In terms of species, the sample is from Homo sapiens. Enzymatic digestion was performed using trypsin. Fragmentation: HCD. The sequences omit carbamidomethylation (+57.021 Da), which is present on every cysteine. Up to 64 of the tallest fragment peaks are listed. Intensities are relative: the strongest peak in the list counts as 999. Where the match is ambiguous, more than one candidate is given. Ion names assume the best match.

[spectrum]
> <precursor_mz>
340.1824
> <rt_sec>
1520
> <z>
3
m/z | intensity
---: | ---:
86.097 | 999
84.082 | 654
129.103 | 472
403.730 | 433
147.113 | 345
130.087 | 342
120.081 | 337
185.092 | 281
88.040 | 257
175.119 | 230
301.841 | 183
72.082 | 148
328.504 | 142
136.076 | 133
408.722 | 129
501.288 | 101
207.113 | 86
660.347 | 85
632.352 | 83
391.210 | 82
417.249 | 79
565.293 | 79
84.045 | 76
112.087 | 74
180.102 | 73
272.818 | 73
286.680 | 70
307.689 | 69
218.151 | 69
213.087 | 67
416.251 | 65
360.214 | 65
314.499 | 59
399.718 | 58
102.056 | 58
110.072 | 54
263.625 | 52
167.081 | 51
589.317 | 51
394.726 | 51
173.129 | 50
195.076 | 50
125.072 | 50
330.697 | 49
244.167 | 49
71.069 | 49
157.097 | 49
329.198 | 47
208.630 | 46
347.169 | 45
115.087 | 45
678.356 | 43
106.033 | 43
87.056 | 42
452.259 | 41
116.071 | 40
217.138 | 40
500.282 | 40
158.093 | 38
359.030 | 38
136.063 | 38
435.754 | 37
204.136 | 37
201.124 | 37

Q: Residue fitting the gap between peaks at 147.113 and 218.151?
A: The residue mass of alanine (A) is 71.037, which matches the gap of 71.038.

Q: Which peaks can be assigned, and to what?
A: 147.113: y1; 218.151: y2; 416.251: y4; 208.630: y4++; 286.680: y5++; 360.214: y6++; 403.730: y7++; 452.259: y8++; 301.841: y8+++; 213.087: b2; 129.103: y1-H2O; 130.087: y1-NH3; 201.124: y2-NH3; 394.726: y7-H2O++; 195.076: b2-H2O; 88.040: a1; 185.092: a2; 391.210: internal-SFR; 84.082: immonium K-NH3; 112.087: immonium R-NH3; 120.081: immonium F

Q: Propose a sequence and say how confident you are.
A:
  DPSFRPTAK (confident)